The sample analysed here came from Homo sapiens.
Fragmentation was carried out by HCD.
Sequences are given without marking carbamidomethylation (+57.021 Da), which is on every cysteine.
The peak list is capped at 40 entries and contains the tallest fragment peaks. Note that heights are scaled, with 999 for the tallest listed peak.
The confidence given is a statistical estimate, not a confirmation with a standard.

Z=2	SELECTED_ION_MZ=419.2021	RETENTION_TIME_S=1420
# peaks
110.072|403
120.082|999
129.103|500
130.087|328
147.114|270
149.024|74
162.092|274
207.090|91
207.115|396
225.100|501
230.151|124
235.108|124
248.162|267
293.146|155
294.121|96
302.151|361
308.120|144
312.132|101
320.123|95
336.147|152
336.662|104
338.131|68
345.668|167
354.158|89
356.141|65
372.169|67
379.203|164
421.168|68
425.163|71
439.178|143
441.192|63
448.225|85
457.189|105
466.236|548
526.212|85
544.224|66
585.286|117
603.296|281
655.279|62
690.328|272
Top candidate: FSHSMTK [99%]
Mods: none; Formula: C36H56N10O11S; Calculated mass: 836.3851 Da; Bonds covered: 6 of 6; Observed mass: 836.390 Da; Residues whose order the peaks leave open: none
Peak identities: 120.082 -> Imm-F, 466.236 -> y4, 225.100 -> SH internal, 129.103 -> y1-H2O, 110.072 -> Imm-H, 207.115 -> a2, 302.151 -> y5++, 130.087 -> y1-NH3, 603.296 -> y5, 690.328 -> y6, 147.114 -> y1, 248.162 -> y2, 345.668 -> y6++, 379.203 -> y3, 293.146 -> y5-H2O++, 235.108 -> b2, 230.151 -> y2-H2O, 585.286 -> y5-H2O, 457.189 -> HSMT internal, 336.662 -> y6-H2O++, 312.132 -> SHS internal, 294.121 -> SHS-H2O internal, 207.090 -> SH-H2O internal, 354.158 -> b3-H2O, 448.225 -> y4-H2O, 338.131 -> HSM-H2O internal, 372.169 -> b3, 356.141 -> HSM internal, 441.192 -> b4-H2O